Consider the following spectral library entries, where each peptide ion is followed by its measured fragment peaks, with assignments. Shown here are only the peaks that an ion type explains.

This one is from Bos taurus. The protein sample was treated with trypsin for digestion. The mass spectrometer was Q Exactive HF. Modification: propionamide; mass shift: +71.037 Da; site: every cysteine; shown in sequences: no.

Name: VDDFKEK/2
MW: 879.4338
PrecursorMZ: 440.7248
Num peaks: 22
72.081 100 immonium V
84.045 1 immonium E-H2O
84.081 7 immonium K-NH3
120.081 4 immonium F
129.102 13 y1-H2O
130.086 3 y1-NH3
147.113 5 y1
187.108 13 a2
215.102 12 b2
235.107 2 int. DF-CO
258.143 1 y2-H2O
263.101 2 int. DF
330.128 3 b3
333.676 4 y5^2
378.130 3 int. DDF
386.239 2 y3-H2O
391.185 5 y6^2
404.249 2 y3
431.720 2 prec-H2O^2
551.317 4 y4
666.346 10 y5
781.370 15 y6
Est. probability: 95%

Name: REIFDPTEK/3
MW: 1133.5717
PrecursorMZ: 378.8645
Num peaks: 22
84.045 7 immonium E-H2O
84.081 18 immonium K-NH3
86.097 71 immonium L/I
88.040 22 immonium D
102.055 9 immonium E
120.081 100 immonium F
129.102 16 y1-H2O
130.087 6 y1-NH3
147.112 20 y1
237.631 26 y4^2
258.145 10 y2-H2O
263.102 13 int. FD
286.150 17 b2
359.193 6 y3-H2O
371.239 25 a3
377.203 9 y3
399.235 59 b3
456.242 8 y4-H2O
474.256 38 y4
518.307 10 a4
546.303 20 b4
661.331 13 b5
Est. probability: 99%

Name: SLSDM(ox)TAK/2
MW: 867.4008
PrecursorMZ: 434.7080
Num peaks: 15
86.097 15 immonium L/I
129.102 2 y1-H2O
130.086 2 y1-NH3
147.113 3 y1
173.128 100 a2
201.124 15 b2
218.149 2 y2
319.198 2 y3
402.231 2 y4-CH4SO
425.703 2 prec-H2O^2
466.234 3 y4
517.262 1 y5-CH4SO
581.260 2 y5
604.293 16 y6-CH4SO
668.291 22 y6
Est. probability: 99%